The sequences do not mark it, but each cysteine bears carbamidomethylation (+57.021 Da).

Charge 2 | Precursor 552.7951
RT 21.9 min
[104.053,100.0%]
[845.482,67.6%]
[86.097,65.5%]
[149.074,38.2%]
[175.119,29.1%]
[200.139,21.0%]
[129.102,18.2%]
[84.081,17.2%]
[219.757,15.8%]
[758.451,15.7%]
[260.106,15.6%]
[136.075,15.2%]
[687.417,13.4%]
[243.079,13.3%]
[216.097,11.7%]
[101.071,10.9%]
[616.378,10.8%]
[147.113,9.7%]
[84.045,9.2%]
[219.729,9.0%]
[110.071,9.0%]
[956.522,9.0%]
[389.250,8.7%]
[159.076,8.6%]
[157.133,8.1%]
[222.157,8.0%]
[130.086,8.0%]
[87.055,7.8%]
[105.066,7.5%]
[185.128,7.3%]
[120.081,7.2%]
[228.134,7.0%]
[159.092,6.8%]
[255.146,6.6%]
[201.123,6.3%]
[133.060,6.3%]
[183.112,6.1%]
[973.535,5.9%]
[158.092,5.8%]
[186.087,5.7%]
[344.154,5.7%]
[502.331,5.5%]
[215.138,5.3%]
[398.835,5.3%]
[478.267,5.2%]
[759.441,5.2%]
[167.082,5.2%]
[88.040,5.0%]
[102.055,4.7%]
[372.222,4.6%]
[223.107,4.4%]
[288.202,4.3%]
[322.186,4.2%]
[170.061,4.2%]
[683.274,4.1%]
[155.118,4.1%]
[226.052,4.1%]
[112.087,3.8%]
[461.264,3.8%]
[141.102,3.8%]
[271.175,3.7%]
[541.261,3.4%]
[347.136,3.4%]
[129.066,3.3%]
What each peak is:
175.119	y1 +R
288.202	y2 +L
389.250	y3 +T
502.331	y4 +I
616.378	y5 +N
687.417	y6 +A
758.451	y7 +A
845.482	y8 +S
973.535	y9 +Q
260.106	b2 +MQ
347.136	b3 +S
158.092	y1-NH3
271.175	y2-NH3
372.222	y3-NH3
956.522	y9-NH3
478.267	y9-H2O++
243.079	b2-NH3
159.076	int(SA)
186.087	int(AN)
200.139	int(NI-CO)
215.138	int(IT)
216.097	int(QS)
228.134	int(NI)
344.154	int(SAAN)
84.045	immonium Q-NH3
86.097	immonium L/I
87.055	immonium N
101.071	immonium Q
104.053	immonium M
112.087	immonium R-NH3
Peptide call: MQSAANITLR, very high
Theoretical neutral mass: 1103.5757 Da
Error: -0.1 ppm
Matched intensity: 64%
Cleavages seen: 9 of 9
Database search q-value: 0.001
Source protein: Pyruvate kinase (PF3D7_0626800, C6KTA4)
Protein positions: 15-24

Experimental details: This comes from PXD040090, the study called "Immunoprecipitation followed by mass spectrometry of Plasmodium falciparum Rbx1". Organism(s): Plasmodium falciparum 3D7. Recorded for this sample: genotype: episomal PfRbx1-myc expression; treatment: Myc-Trap immunoprecipitation; extract: anti-Myc immunoprecipitate eluate. Proteins were digested with trypsin. Instrument = Q Exactive HF; fragmentation = HCD.